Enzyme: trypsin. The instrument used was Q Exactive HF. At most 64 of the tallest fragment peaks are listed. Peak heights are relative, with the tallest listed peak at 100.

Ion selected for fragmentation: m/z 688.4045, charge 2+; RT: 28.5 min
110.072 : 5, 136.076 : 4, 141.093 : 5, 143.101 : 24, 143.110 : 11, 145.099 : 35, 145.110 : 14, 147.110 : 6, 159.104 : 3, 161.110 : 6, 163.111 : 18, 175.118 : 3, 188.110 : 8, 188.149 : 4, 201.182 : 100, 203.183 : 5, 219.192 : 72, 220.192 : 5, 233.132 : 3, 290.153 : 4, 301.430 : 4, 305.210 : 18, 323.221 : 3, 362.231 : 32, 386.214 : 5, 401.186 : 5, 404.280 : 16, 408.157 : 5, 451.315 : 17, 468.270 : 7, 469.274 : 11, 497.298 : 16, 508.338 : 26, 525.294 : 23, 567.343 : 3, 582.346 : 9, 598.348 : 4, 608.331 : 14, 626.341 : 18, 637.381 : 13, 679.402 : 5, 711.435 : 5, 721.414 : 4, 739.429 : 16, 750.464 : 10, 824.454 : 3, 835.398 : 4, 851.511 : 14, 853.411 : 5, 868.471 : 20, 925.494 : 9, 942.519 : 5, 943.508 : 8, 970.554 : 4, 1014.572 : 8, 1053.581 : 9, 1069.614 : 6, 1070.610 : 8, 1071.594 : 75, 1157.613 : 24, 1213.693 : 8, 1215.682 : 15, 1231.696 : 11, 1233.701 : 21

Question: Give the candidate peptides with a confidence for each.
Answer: (+304.21)-GYTLEGK(+304.21), probability 0.99

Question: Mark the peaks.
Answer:
m/z 451.315: y1
m/z 508.338: y2
m/z 637.381: y3
m/z 750.464: y4
m/z 851.511: y5
m/z 1014.572: y6
m/z 362.231: b1
m/z 525.294: b2
m/z 626.341: b3
m/z 739.429: b4
m/z 868.471: b5
m/z 925.494: b6
m/z 608.331: b3-H2O
m/z 721.414: b4-H2O
m/z 497.298: a2
m/z 598.348: a3
m/z 711.435: a4
m/z 679.402: p-H2O^2+
m/z 136.076: Imm-Y
m/z 305.210: intact tag

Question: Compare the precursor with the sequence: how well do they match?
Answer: Against the calculated m/z of 688.4057, the error is -1.7 ppm.

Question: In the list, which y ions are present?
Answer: y1, y2, y3, y4, y5 and y6.